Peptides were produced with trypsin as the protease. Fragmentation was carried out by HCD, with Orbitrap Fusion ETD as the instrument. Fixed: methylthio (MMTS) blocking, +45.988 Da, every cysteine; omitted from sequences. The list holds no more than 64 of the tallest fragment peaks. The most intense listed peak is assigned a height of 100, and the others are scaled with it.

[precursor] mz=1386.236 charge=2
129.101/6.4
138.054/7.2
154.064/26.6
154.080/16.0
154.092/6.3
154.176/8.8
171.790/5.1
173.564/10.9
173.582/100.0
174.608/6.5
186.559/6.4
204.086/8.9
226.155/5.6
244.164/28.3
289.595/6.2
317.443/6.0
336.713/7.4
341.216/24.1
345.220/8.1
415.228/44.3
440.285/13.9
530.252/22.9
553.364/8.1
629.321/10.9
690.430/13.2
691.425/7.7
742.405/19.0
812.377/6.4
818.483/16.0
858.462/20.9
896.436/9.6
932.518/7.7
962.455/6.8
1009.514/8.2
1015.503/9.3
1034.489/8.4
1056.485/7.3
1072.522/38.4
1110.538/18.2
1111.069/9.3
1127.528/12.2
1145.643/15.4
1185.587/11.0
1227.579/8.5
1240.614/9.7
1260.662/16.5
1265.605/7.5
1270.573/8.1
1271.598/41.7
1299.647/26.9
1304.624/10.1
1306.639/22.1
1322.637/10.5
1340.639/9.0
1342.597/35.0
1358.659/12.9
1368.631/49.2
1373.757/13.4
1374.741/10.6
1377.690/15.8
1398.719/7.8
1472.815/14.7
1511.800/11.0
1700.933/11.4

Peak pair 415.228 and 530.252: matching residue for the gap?
Delta = 115.024; match: aspartate (D) (residue mass 115.027).

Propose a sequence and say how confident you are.
VLQVLHQNNVDLVNIGGTDIVDGNPK, 99%

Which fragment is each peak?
[(129.101, "y1-18"), (226.155, "y2-18"), (244.164, "y2"), (341.216, "b3"), (415.228, "y4"), (440.285, "b4"), (530.252, "y5"), (553.364, "b5"), (629.321, "y6"), (690.430, "b6"), (742.405, "y7"), (818.483, "b7"), (932.518, "b8"), (1015.503, "y10"), (1072.522, "y11"), (1145.643, "b10"), (1260.662, "b11"), (1299.647, "y13"), (1373.757, "b12"), (1398.719, "y14"), (1472.815, "b13"), (1511.800, "y15")]

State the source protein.
Utrophin (Utrn, E9Q6R7), residues 96 to 121 (not unique: other genes encoding it, 1).

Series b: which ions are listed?
b3, b4, b5, b6, b7, b8, b10, b11, b12 and b13.

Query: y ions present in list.
y2, y4, y5, y6, y7, y10, y11, y13, y14 and y15.

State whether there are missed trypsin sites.
No missed cleavages.